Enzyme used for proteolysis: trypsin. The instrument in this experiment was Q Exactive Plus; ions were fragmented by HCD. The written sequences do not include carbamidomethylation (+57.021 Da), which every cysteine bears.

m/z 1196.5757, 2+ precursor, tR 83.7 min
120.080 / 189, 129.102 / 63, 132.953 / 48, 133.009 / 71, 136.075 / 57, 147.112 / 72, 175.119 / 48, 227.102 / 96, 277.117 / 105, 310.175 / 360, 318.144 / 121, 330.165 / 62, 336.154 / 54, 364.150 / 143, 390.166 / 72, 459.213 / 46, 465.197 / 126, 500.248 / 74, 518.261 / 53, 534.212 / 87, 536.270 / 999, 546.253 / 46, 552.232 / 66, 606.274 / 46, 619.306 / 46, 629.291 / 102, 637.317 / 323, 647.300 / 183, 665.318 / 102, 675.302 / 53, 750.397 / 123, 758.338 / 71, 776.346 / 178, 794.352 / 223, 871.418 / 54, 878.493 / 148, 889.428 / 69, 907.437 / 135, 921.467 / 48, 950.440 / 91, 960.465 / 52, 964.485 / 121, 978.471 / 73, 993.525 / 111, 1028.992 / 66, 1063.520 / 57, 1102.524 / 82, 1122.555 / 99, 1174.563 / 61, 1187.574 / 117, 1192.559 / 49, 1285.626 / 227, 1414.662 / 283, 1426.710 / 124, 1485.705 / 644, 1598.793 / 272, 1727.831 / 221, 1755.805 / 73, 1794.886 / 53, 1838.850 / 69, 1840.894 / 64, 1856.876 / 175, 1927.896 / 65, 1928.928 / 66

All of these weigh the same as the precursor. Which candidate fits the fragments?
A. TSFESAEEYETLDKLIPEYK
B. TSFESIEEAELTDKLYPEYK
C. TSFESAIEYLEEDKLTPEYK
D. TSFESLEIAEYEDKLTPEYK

The answer is D. Count of matched b and y ions: 11 for A, 15 for B, 17 for C and 26 for D.

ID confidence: firm, 99%
Matched peaks: 120.080 [imm(F)] | 129.102 [y1-H2O] | 136.075 [imm(Y)] | 147.112 [y1] | 227.102 [int PE] | 277.117 [int FE] | 310.175 [y2] | 318.144 [b3-H2O] | 330.165 [int ESL] | 336.154 [b3] | 364.150 [int SFE] | 390.166 [int PEY] | 465.197 [b4] | 518.261 [y4-H2O] | 534.212 [b5-H2O] | 536.270 [y4] | 552.232 [b5] | 619.306 [y5-H2O] | 637.317 [y5] | 647.300 [b6-H2O] | 665.318 [b6] | 750.397 [y6] | 776.346 [b7-H2O] | 794.352 [b7] | 878.493 [y7] | 889.428 [b8-H2O] | 907.437 [b8] | 960.465 [b9-H2O] | 964.485 [y16++] | 978.471 [b9] | 993.525 [y8] | 1028.992 [y17++] | 1102.524 [y18++] | 1122.555 [y9] | 1187.574 [p-H2O++] | 1285.626 [y10] | 1414.662 [y11] | 1485.705 [y12] | 1598.793 [y13] | 1727.831 [y14] | 1755.805 [b15] | 1838.850 [b16-H2O] | 1840.894 [y15] | 1856.876 [b16]